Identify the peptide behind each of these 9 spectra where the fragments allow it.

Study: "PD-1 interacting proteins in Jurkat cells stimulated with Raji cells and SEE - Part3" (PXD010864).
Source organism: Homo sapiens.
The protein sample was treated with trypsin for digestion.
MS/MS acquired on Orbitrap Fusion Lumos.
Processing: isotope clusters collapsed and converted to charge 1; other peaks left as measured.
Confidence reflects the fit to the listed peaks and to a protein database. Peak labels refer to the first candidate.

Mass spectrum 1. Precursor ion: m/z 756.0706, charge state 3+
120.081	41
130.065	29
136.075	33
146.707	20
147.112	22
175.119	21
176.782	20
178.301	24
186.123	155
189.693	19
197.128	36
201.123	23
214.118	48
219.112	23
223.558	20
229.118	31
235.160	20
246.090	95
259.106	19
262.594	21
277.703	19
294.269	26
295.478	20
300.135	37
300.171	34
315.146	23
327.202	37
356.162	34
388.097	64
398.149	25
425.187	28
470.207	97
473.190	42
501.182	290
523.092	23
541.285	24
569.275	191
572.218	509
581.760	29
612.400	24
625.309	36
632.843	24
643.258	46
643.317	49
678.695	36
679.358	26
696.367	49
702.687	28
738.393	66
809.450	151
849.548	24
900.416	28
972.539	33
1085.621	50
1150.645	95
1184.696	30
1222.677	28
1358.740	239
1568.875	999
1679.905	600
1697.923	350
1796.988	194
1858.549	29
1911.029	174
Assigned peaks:
| m/z | ion |
|---|---|
| 136.075 | immonium Y |
| 175.119 | y1 |
| 186.123 | int(NV-CO) |
| 197.128 | a2 |
| 201.123 | int(VE-CO) |
| 214.118 | int(NV) |
| 229.118 | int(VE) |
| 246.090 | int(MN) |
| 356.162 | b3 |
| 470.207 | b4 |
| 569.275 | b5 |
| 696.367 | y5 |
| 809.450 | y6 |
| 1150.645 | y9 |
| 1358.740 | y11 |
| 1568.875 | y13 |
| 1679.905 | y14-H2O |
| 1697.923 | y14 |
| 1796.988 | y15 |
| 1911.029 | y16 |
Putative IDs:
#1 [Gln->pyro-Glu]-QLMNVEPIHADILLETYKR - 99%

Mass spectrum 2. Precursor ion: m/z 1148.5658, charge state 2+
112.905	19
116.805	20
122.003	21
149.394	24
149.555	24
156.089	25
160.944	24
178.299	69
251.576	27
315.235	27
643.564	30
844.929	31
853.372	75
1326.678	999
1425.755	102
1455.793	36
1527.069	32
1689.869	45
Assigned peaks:
| m/z | ion |
|---|---|
| 853.372 | b8-H2O |
| 1326.678 | y12 |
| 1425.755 | y13 |
| 1689.869 | y15 |
Putative IDs:
#1 DGTYAVTYVPLTAGMYTLTMK - 60%

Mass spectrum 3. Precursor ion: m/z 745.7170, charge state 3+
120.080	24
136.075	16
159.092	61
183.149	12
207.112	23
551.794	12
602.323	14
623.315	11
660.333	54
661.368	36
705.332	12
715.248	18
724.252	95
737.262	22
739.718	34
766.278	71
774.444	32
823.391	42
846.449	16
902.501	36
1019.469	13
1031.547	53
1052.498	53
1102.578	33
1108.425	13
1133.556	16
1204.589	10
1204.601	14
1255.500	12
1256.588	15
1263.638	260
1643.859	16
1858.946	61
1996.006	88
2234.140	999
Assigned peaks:
| m/z | ion |
|---|---|
| 551.794 | y9++ |
| 661.368 | y5 |
| 739.718 | precursor-H2O+++ |
| 774.444 | y6 |
| 902.501 | y7 |
| 1031.547 | y8 |
| 1102.578 | y9 |
| 1133.556 | b10 |
| 1204.601 | b11 |
| 1643.859 | y14 |
| 1858.946 | y16 |
| 1996.006 | y17 |
Putative IDs:
#1 [Gln->pyro-Glu]-QKHSQAVEELAEQLEQTKR - 90%

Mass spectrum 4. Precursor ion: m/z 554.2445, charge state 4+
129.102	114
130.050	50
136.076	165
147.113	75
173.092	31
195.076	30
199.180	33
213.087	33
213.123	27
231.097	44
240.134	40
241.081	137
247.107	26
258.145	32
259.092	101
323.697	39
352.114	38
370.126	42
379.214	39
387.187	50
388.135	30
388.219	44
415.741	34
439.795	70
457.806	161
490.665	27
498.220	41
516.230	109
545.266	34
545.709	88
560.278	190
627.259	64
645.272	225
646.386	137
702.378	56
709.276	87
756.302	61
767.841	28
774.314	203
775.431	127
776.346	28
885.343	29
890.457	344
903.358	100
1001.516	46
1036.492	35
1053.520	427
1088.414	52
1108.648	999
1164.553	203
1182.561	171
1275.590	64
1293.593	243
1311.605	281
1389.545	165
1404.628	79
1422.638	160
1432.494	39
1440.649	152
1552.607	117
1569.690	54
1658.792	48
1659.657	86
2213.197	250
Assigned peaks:
| m/z | ion |
|---|---|
| 129.102 | y1-H2O |
| 136.076 | immonium Y |
| 147.113 | y1 |
| 231.097 | int(EE-CO) |
| 240.134 | b2-H2O |
| 241.081 | int(EE-H2O) |
| 258.145 | b2 |
| 259.092 | int(EE) |
| 323.697 | y6++ |
| 370.126 | int(EEE-H2O) |
| 379.214 | y7-H2O++ |
| 387.187 | b3 |
| 388.135 | int(EEE) |
| 388.219 | y7++ |
| 498.220 | b4-H2O |
| 516.230 | b4 |
| 627.259 | b5-H2O |
| 645.272 | b5 |
| 646.386 | y6 |
| 756.302 | b6-H2O |
| 774.314 | b6 |
| 775.431 | y7 |
| 776.346 | y13-H2O++ |
| 885.343 | b7-H2O |
| 890.457 | y8 |
| 903.358 | b7 |
| 1036.492 | y9-NH3 |
| 1053.520 | y9 |
| 1164.553 | y10-H2O |
| 1182.561 | y10 |
| 1293.593 | y11-H2O |
| 1311.605 | y11 |
| 1422.638 | y12-H2O |
| 1440.649 | y12 |
| 1569.690 | y13 |
Putative IDs:
#1 KEEEEEEEEYDEGSNLKK - 99%

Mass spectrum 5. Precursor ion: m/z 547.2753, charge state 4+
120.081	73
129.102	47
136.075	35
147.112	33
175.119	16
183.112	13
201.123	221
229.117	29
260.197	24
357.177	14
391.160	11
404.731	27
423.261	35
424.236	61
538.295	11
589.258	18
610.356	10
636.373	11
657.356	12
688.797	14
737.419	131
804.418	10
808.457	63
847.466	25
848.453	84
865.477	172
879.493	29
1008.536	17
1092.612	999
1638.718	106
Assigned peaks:
| m/z | ion |
|---|---|
| 120.081 | immonium F |
| 129.102 | y1-H2O |
| 136.075 | immonium Y |
| 147.112 | y1 |
| 404.731 | y7++ |
| 610.356 | y5 |
| 657.356 | b7 |
| 804.418 | b8 |
| 808.457 | y7 |
| 879.493 | y8 |
| 1008.536 | y9 |
Putative IDs:
#1 VDKSAVGFNEMEAPTTAYKK - 90%

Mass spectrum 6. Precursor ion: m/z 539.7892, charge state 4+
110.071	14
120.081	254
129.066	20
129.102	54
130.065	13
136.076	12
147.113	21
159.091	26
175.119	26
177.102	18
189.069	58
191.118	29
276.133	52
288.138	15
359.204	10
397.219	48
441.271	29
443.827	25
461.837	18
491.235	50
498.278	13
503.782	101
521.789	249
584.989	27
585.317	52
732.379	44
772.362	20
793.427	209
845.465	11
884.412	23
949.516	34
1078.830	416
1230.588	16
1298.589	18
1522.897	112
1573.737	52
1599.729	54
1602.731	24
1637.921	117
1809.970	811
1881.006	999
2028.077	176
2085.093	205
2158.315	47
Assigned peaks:
| m/z | ion |
|---|---|
| 120.081 | immonium F |
| 129.066 | b2 |
| 175.119 | y1 |
| 276.133 | b3 |
| 441.271 | y8++ |
| 584.989 | y16+++ |
| 1522.897 | y14 |
| 1637.921 | y15 |
| 1809.970 | y17 |
| 1881.006 | y18 |
| 2028.077 | y19 |
| 2085.093 | y20 |
Putative IDs:
#1 AGFAGDDAPRAVFPSIVGRPR - 90%

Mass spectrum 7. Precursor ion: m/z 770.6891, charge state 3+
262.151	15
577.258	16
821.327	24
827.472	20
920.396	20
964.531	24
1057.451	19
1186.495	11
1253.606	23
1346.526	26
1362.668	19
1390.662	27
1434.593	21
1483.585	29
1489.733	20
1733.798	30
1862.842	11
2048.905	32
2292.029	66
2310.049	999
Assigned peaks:
| m/z | ion |
|---|---|
| 262.151 | y2 |
| 577.258 | y5 |
| 821.327 | y7 |
| 827.472 | b8 |
| 920.396 | y8 |
| 964.531 | b9 |
| 1057.451 | y9 |
| 1186.495 | y10 |
| 1253.606 | b11 |
| 1346.526 | y11 |
| 1362.668 | a12 |
| 1390.662 | b12 |
| 1483.585 | y12 |
| 1489.733 | b13 |
| 1733.798 | b15 |
| 1862.842 | b16 |
| 2048.905 | b18 |
| 2310.049 | precursor |
Putative IDs:
#1 RVSALNSVHC[Carbamidomethyl]EHVEDEGESR - 90%

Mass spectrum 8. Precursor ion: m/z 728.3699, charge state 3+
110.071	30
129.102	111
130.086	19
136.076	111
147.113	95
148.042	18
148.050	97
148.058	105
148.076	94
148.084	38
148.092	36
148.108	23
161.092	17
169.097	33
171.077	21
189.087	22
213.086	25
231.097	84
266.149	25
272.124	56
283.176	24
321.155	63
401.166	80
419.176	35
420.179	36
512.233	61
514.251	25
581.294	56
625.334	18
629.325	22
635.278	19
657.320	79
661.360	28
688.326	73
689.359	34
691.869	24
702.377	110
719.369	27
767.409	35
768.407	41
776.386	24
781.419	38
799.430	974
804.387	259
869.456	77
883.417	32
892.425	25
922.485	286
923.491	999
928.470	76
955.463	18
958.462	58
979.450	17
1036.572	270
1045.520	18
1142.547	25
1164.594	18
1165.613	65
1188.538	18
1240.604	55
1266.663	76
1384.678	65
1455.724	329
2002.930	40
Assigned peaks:
| m/z | ion |
|---|---|
| 129.102 | y1-H2O |
| 130.086 | y1-NH3 |
| 147.113 | y1 |
| 266.149 | int(PPA) |
| 581.294 | int(PGPSLE) |
| 629.325 | a7 |
| 657.320 | b7 |
| 702.377 | y8 |
| 781.419 | y9-H2O |
| 799.430 | y9 |
| 804.387 | b8 |
| 928.470 | y10 |
| 958.462 | b10 |
| 1142.547 | b12 |
| 1384.678 | b14 |
Putative IDs:
#1 KDGADAVFPGPSLEPPAGSSGVK - 90%

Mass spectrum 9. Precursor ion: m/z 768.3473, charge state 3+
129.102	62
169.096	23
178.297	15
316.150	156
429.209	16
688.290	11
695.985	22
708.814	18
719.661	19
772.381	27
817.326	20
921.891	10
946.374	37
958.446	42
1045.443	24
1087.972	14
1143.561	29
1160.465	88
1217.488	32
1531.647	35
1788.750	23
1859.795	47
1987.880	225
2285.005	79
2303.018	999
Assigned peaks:
| m/z | ion |
|---|---|
| 169.096 | b2-NH3 |
| 316.150 | y3 |
| 429.209 | b5 |
| 688.290 | b8 |
| 708.814 | b15++ |
| 772.381 | y8 |
| 817.326 | b9 |
| 921.891 | b20-NH3++ |
| 946.374 | b10 |
| 958.446 | y10 |
| 1045.443 | b11 |
| 1087.972 | y23++ |
| 1143.561 | y12 |
| 1160.465 | b12 |
| 1217.488 | b13 |
| 1531.647 | b16 |
| 1788.750 | b19 |
| 1859.795 | b20 |
| 1987.880 | b21 |
| 2303.018 | precursor |
Putative IDs:
#1 KGAGDGSDEEVDGKADGAEAKPAE - 99%